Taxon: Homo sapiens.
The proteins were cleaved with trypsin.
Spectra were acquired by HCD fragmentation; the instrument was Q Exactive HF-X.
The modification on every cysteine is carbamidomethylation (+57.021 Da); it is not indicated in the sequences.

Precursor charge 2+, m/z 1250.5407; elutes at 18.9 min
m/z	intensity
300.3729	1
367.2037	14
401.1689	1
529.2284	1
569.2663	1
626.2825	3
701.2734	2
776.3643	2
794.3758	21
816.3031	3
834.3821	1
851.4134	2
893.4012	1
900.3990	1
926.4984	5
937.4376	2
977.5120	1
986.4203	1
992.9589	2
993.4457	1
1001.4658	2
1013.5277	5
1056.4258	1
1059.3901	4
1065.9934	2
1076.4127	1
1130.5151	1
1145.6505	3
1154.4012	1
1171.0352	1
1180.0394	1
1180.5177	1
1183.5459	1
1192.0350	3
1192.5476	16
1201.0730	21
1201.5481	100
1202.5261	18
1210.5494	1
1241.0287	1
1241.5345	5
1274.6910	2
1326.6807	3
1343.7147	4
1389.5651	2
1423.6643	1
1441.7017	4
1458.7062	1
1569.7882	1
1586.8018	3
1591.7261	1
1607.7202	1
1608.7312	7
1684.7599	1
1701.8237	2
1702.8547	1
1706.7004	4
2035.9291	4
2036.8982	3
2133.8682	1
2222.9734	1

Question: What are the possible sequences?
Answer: AAEEQGDDQDS[Phospho]EK[Label:2H(4)]SK[Label:2H(4)]PAGSDGER[Label:13C(6)]
Confidence: very strong, 99%

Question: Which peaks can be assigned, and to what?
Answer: 367.2037 is y3 +GER[Label:13C(6)], 569.2663 is y5 +SD, 626.2825 is y6 +G, 794.3758 is y8 +PA, 926.4984 is y9 +K[Label:2H(4)], 1013.5277 is y10 +S, 1145.6505 is y11 +K[Label:2H(4)], 1274.6910 is y12 +E, 1441.7017 is y13 +S[Phospho], 1684.7599 is y15 +QD, 900.3990 is y16²⁺ +D, 986.4203 is y18²⁺ +GD, 401.1689 is b4, 529.2284 is b5 +Q, 701.2734 is b7 +GD, 816.3031 is b8 +D, 1059.3901 is b10 +QD, 1706.7004 is b15, 2133.8682 is b20, 776.3643 is y8-H2O, 1343.7147 is y13-H3PO4, 1423.6643 is y13-H2O, 1586.8018 is y15-H3PO4, 834.3821 is y15-NH3²⁺, 1701.8237 is y16-H3PO4, 851.4134 is y16-H3PO4²⁺, 937.4376 is y18-H3PO4²⁺, 1001.4658 is y19-H3PO4²⁺, 1065.9934 is y20-H3PO4²⁺, 1130.5151 is y21-H3PO4²⁺, 1389.5651 is b13-H3PO4, 1608.7312 is b15-H3PO4, 2035.9291 is b20-H3PO4, 1201.5481 is precursor-H3PO4²⁺, 1241.5345 is precursor-H2O²⁺

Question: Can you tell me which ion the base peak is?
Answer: That peak, m/z 1201.5481, is precursor-H3PO4²⁺: the whole peptide after loss of phosphoric acid.

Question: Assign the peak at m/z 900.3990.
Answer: m/z: 900.3990 | Ion: y16²⁺ | Description: the last 16 residues (DQDSEKSKPAGSDGER), charge 2+

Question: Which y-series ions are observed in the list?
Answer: y3, y5, y6, y8, y9, y10, y11, y12, y13, y15, y16 and y18.